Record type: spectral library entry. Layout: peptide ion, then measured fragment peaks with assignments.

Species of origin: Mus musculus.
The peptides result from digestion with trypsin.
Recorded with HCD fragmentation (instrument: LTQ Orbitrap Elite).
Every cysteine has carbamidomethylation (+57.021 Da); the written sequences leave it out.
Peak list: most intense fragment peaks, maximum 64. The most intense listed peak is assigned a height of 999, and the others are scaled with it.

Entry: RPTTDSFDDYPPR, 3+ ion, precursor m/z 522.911
136.076,438 Imm-Y
143.118,272
147.111,194
155.625,65
173.092,185
173.128,417
175.119,222 y1
181.548,463
181.567,111
185.115,149 y3++
187.144,596
191.118,344
199.179,139
201.123,223
215.140,383
216.098,94
242.187,101
272.167,143 y2
283.050,97
301.060,123
352.182,192
369.224,999 y3
380.193,90
419.032,145
466.828,104
469.243,123
472.596,104
481.229,100
487.611,170
502.915,99
514.224,101
518.226,197 b9++
532.285,314 y4
571.282,120 b5
601.278,123
613.342,151
625.329,107
632.317,219
640.300,106 b6-H2O
647.321,249 y5
648.864,203
653.840,125
658.316,533 b6
670.333,135
674.833,676
703.356,591
719.374,113
745.419,150
748.362,210
761.380,106
762.341,334 y6
771.378,109
805.378,253 b7
820.391,316
832.407,521
844.869,168
845.396,146
874.463,334
1035.436,309 b9
1481.821,98
1482.965,103
Estimated probability: 0.99